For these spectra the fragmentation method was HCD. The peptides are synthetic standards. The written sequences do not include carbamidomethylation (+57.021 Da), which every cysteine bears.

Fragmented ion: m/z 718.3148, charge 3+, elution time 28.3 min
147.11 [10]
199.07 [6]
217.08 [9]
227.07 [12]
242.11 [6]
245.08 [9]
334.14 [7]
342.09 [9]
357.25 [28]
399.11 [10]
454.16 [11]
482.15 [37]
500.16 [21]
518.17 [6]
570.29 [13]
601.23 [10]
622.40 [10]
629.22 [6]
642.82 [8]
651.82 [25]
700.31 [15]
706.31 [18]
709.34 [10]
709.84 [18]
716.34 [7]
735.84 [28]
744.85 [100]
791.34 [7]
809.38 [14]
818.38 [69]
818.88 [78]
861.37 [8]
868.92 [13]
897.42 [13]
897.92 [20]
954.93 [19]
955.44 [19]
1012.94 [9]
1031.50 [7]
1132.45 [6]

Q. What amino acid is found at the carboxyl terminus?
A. Residue: lysine (K).

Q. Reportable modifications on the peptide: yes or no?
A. No modification to report.

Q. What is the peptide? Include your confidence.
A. EDDGTFGEYSDAEDHKPLK
Reliability: firm, 99%

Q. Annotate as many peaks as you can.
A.
- y13++, 744.85
- y14++ 13C, 818.88
- y14++, 818.38
- y3, 357.25
- y13-H2O++, 735.84
- y11++, 651.82
- b5-H2O, 500.16
- y16++ 13C, 897.92
- y17++, 954.93
- y14-H2O++, 809.38
- y16++, 897.42
- y15++, 868.92
- y10++, 570.29
- b2-H2O, 227.07
- b4-H2O, 399.11
- y5, 622.40
- y1, 147.11
- a2, 217.08
- b2, 245.08
- b3-H2O, 342.09
- y11-H2O++, 642.82
- y12++, 716.34
- internal FGE, 334.14
- b5, 518.17

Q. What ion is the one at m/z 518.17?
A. For m/z 518.17, the assignment is b5: the first 5 residues (EDDGT), charge 1+.